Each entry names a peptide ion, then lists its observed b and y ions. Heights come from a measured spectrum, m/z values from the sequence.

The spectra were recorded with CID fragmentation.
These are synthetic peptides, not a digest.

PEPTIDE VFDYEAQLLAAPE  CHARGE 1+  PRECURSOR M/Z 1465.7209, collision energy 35
500.27 1 y5
525.23 1 b4
613.36 3 y6
654.28 1 b5
725.31 4 b6
741.41 2 y7
812.45 1 y8
853.37 3 b7
941.49 4 y9
966.46 20 b8
1079.54 60 b9
1104.56 8 y10
1150.58 152 b10
1219.58 1 y11
1221.61 999 b11
1318.67 8 b12
1366.65 1 y12

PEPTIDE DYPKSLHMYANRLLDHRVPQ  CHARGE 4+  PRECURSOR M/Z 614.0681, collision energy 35
244.13 13 y2
250.15 1 y4++
251.13 158 y6+++
279.10 25 b2
281.14 2 b7+++
296.14 1 b5++
318.68 9 y5++
324.83 1 b8+++
343.20 4 y3
376.15 5 b3
376.20 5 y6++
379.18 1 b9+++
416.57 1 y10+++
421.21 105 b7++
440.87 2 b11+++
486.73 31 b8++
489.28 5 y8++
494.60 6 y12+++
499.30 5 y4
504.25 1 b4
530.60 6 b13+++
538.28 89 y13+++
567.33 2 y9++
568.27 62 b9++
568.30 62 b14+++
583.97 50 y14+++
591.28 5 b5
603.78 9 b10++
606.64 67 b15+++
621.67 5 y15+++
624.35 12 y10++
636.36 195 y5
650.68 59 y16+++
652.32 10 b16+++
659.87 88 y11++
660.81 19 b11++
693.37 27 y17+++
704.36 24 b17+++
704.36 24 b6
725.72 999 y18+++
737.38 17 b18+++
738.86 6 b12++
741.40 260 y12++
751.38 10 y6
780.08 3 y19+++
795.40 4 b13++
806.92 245 y13++
841.42 38 b7
851.94 6 b14++
864.47 5 y7
875.45 25 y14++
909.45 16 b15++
931.99 10 y15++
972.46 1 b8
975.51 68 y16++
977.55 29 y8
1039.56 4 y17++
1154.09 1 b19++
1320.60 1 b11

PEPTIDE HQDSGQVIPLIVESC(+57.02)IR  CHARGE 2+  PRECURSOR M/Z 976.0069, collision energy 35
288.20 1 y2
381.15 28 b3
433.21 4 b8++
448.23 8 y3
468.18 16 b4
495.28 1 y8++
525.21 12 b5
535.27 67 y4
538.28 2 b10++
600.34 12 y10++
653.26 58 b6
664.31 75 y5
742.42 3 y13++
752.33 172 b7
752.39 172 b14++
763.38 167 y6
785.93 3 y14++
832.41 14 b15++
843.45 94 y15++
865.42 491 b8
876.46 80 y7
888.95 5 b16++
907.48 29 y16++
962.47 10 b9
989.54 16 y8
1075.55 44 b10
1086.60 999 y9
1188.64 89 b11
1199.68 281 y10
1287.71 58 b12
1298.75 125 y11
1416.75 41 b13
1426.81 36 y12
1483.83 42 y13
1503.78 5 b14
1570.86 91 y14
1663.81 4 b15
1685.89 135 y15
1776.89 19 b16
1813.95 9 y16

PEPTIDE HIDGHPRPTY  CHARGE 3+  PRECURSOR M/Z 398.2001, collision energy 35
126.08 1 b2++
182.08 93 y1
251.15 101 b2
268.64 1 y4++
280.63 630 b5++
283.13 15 y2
317.17 842 y5++
366.18 317 b3
380.18 97 y3
385.70 17 y6++
407.21 64 b7++
414.21 427 y7++
423.20 195 b4
455.74 5 b8++
471.73 129 y8++
506.26 118 b9++
528.27 196 y9++
536.28 38 y4
560.26 250 b5
633.34 999 y5
657.31 1 b6
770.39 1 y6
813.41 1 b7
827.42 1 y7
942.44 1 y8

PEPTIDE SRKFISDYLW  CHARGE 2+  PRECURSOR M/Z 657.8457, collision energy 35
205.10 226 y1
244.14 35 b2
318.18 155 y2
360.21 5 b6++
372.24 25 b3
417.73 72 b7++
481.24 64 y3
499.26 210 b8++
519.30 80 b4
536.28 18 y8++
555.80 999 b9++
596.27 7 y4
614.33 14 y9++
632.39 245 b5
683.30 13 y5
719.42 50 b6
796.39 8 y6
834.45 354 b7
943.46 1 y7
997.51 305 b8
1071.55 20 y8
1110.59 652 b9

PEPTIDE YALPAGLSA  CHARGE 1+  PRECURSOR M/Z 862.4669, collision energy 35
290.17 1 y3
347.19 3 y4
348.19 5 b3
418.23 3 y5
445.24 5 b4
515.28 999 y6
516.28 77 b5
573.30 167 b6
628.37 275 y7
686.39 699 b7
699.40 2 y8
773.42 273 b8

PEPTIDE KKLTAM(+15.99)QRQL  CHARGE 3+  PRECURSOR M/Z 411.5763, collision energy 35
129.10 225 b2++
132.10 289 y1
236.17 16 b4++
260.16 76 y2
272.66 55 y4++
345.20 245 b6++
346.18 465 y5++
370.28 149 b3
381.70 217 y6++
409.23 3 b7++
416.26 165 y3
432.22 83 y7++
471.33 428 b4
487.28 303 b8++
488.77 150 y8++
542.37 811 b5
544.32 847 y4
552.81 999 y9++
689.40 23 b6
691.36 90 y5
762.39 6 y6
817.46 8 b7
863.44 7 y7
973.56 6 b8
976.52 5 y8